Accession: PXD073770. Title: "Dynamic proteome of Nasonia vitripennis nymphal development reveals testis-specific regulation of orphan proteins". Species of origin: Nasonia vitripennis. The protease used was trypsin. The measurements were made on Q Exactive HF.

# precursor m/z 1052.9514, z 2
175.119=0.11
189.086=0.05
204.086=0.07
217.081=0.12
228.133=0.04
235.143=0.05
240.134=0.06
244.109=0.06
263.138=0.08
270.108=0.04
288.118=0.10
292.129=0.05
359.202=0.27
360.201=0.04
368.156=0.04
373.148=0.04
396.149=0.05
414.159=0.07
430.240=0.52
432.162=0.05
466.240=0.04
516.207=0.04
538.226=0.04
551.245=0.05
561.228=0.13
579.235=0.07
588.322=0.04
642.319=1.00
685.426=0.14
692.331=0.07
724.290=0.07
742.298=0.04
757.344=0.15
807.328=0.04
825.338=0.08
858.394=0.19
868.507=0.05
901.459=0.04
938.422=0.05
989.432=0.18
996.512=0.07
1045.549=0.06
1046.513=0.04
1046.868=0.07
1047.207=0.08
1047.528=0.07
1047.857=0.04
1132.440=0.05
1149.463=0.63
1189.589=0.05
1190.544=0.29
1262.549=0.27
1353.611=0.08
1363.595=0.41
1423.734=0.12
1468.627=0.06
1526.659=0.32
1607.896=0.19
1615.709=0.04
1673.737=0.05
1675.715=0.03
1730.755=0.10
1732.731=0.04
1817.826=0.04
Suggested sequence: SEASGFYTIC(cam)MTDPDAPSR
Probability: 0.99
Lower-ranked matches: none found
Theoretical neutral mass: 2103.8878 Da
Precursor mass error: +0.2 ppm
Bond coverage: 15 of 18
From protein: Uncharacterized protein (100124111, A0A7M7IUD7)
Peaks accounted for:
- 642.319: y6+
- 1149.463: y10+
- 430.240: y4+
- 1363.595: y12+
- 1526.659: y13+
- 1262.549: y11+
- 359.202: y3+
- 858.394: y8+
- 989.432: y9+
- 757.344: y7+
- 561.228: b6-H2O+
- 217.081: b2+
- 175.119: y1+
- 1730.755: y15+
- 288.118: b3+
- 825.338: b8-H2O+
- 579.235: b6+
- 414.159: b5-H2O+
- 724.290: b7-H2O+
- 1673.737: y14+
- 292.129: internal SGF
- 938.422: b9-H2O+
- 551.245: a6+
- 189.086: a2+
- 1132.440: y10-NH3+
- 742.298: b7+
- 270.108: b3-H2O+